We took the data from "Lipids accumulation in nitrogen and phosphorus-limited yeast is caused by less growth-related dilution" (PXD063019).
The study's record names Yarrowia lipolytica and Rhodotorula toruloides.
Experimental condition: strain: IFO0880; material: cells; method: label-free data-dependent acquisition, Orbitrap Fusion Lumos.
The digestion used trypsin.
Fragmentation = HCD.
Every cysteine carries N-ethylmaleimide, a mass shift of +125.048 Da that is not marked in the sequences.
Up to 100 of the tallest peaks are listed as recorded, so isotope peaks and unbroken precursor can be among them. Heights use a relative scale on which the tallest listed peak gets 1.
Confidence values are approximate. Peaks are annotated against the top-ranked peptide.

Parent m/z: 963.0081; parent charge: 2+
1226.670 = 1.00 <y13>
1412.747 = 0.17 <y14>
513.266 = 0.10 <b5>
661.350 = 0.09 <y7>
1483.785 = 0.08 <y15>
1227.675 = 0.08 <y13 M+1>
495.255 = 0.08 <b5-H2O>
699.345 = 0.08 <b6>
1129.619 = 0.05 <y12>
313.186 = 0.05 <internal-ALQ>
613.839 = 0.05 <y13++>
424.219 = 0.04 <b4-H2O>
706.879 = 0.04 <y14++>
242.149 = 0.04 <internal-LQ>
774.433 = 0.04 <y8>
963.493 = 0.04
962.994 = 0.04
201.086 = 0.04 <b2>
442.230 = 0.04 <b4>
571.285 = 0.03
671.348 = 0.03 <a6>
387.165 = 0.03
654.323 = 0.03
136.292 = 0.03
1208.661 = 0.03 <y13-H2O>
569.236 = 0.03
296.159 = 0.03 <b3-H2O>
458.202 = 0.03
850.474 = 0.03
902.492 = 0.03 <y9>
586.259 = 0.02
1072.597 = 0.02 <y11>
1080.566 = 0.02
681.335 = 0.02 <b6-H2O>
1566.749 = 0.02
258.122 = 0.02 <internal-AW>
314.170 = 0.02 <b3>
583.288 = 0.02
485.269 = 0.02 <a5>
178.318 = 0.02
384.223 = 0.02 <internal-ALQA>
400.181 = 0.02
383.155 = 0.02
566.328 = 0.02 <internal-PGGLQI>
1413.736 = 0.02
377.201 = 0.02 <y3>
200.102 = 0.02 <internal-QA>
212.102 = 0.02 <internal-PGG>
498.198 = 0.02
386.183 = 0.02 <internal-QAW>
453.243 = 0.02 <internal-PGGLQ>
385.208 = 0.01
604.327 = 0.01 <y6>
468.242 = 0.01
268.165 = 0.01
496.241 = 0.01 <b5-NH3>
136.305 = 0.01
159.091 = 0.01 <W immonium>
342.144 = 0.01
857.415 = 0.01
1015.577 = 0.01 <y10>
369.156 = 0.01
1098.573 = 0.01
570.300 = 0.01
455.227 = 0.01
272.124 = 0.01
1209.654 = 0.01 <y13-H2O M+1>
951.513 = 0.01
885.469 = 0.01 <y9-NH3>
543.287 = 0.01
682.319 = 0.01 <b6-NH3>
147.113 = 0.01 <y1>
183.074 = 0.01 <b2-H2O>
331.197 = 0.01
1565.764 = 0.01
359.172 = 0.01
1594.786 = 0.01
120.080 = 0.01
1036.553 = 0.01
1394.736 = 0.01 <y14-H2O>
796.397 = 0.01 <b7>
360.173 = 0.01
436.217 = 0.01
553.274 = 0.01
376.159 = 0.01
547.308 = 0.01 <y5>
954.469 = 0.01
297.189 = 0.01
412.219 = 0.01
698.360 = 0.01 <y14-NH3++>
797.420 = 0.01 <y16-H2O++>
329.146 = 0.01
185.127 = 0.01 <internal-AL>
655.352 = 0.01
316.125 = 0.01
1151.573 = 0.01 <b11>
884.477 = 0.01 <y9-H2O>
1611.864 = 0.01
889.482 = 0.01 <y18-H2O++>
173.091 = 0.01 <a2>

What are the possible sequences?
EALQAWPGGLQIGGGITEK - secure, 99%

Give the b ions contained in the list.
b2, b3, b4, b5, b6, b7 and b11.

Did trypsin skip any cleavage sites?
No missed sites.

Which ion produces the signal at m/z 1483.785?
m/z 1483.785 represents y15, namely the last 15 residues (AWPGGLQIGGGITEK), charge 1+.

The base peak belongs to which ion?
Identity of m/z 1226.670: y13 - the last 13 residues (PGGLQIGGGITEK), charge 1+.